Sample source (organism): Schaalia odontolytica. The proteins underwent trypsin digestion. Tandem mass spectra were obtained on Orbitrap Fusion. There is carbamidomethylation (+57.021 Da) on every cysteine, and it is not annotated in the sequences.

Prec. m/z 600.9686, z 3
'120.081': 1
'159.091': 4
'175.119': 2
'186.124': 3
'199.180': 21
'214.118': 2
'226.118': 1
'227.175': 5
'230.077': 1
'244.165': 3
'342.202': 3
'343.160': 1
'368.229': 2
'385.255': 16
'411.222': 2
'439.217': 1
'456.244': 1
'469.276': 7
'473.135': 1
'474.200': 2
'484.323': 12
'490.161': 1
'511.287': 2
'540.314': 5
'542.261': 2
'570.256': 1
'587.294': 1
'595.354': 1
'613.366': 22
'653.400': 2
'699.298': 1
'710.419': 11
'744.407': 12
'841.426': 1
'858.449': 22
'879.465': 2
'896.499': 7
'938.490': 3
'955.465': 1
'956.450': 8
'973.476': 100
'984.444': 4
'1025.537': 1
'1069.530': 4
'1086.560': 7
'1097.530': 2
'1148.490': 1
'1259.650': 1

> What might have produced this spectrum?
NVAEGASFEWGLAPQPK
Confidence: 99%

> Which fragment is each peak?
120.081 (immonium F); 159.091 (immonium W); 186.124 (a2); 214.118 (b2); 244.165 (y2); 469.276 (y4); 540.314 (y5); 542.261 (b6); 653.400 (y6); 710.419 (y7); 879.465 (y8-NH3); 896.499 (y8); 1025.537 (y9); 1148.490 (b11); 1259.650 (y11)

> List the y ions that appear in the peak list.
y2, y4, y5, y6, y7, y8, y9 and y11.